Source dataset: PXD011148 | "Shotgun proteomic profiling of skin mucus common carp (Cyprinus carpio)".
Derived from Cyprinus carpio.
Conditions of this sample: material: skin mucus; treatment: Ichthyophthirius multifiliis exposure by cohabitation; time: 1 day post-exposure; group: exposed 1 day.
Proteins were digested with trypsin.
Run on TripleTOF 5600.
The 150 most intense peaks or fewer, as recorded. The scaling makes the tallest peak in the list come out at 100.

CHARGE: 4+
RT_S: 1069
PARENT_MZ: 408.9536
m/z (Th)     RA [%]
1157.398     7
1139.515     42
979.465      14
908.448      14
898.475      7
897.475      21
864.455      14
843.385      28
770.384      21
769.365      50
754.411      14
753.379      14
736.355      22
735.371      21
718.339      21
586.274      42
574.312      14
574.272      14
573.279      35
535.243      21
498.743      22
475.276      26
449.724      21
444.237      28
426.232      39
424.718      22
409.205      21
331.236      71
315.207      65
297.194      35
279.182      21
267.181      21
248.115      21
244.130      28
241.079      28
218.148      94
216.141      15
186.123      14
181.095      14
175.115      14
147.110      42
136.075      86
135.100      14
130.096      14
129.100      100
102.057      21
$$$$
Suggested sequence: KSVEEYKDC[Carbamidomethyl]YLAK
How sure: near certain
Modified residues: carbamidomethylation on C9
Molecular formula: C72H113N17O24S
Calculated monoisotopic mass: 1631.7865 Da
Precursor error: -0.7 ppm
Bonds covered: 10 of 12
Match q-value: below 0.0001
Annotated peaks: 218.148 (y2); 136.075 (imm Y); 331.236 (y3); 315.207 (b3); 769.365 (y6); 147.110 (y1); 586.274 (y9-H2O 2+); 1139.515 (b9); 426.232 (b4-H2O); 573.279 (b5); 297.194 (b3-H2O); 244.130 (int KD); 444.237 (b4); 736.355 (b6); 102.057 (imm E); 718.339 (b6-H2O); 864.455 (b7); 979.465 (b8)